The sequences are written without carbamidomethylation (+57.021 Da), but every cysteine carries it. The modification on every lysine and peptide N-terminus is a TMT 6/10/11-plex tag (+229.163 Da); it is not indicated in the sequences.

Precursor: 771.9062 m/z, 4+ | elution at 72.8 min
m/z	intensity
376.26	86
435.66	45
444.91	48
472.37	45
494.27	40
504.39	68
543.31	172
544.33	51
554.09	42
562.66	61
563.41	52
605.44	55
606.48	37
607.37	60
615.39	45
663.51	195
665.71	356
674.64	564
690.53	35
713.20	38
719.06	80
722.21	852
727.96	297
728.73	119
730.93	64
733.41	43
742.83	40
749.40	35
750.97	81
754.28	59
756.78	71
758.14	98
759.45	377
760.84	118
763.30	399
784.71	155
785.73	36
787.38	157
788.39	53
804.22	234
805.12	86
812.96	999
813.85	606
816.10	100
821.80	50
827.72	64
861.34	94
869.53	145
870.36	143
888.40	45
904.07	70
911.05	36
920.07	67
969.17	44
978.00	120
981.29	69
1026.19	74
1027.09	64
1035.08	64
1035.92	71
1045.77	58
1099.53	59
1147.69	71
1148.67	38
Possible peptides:
* LEAPFTQDDTLGLENSHPVWTQK | 99%
Formula: C133[13C]8H216N32[15N]2O43
Monoisotopic mass: 3083.5970 Da
Bond coverage: 16 of 22
Protein: Transforming acidic coiled-coil-containing protein 3 (TACC3, Q9Y6A5)
Location: 78-100
Protein's organism: Homo sapiens
Precursor neutral mass: 3083.596 Da
Residues the ladder does not order: L1-E2, P4-F5, N15-V19
Interpreted peaks:
812.96,y12^2+
722.21,b11-18^2+
674.64,b10^2+
759.45,b12^2+
727.96,y10^2+
663.51,y9^2+
543.31,b3
787.38,b5
784.71,y11^2+
869.53,y13^2+
978.00,y15^2+
816.10,b13^2+ or y19^3+
376.26,y1
1147.69,b19^2+
504.39,y2
920.07,y14^2+
1035.08,y16^2+
730.93,b11^2+
605.44,y3
788.39,b5 13C
544.33,b3 13C
888.40,b6
472.37,b2

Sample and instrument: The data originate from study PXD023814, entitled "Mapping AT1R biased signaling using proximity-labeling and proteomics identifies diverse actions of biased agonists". Biological source: Homo sapiens. Digestion of the proteins employed trypsin. Ions fragmented via CID. Fragment tolerance: 0.5 m/z.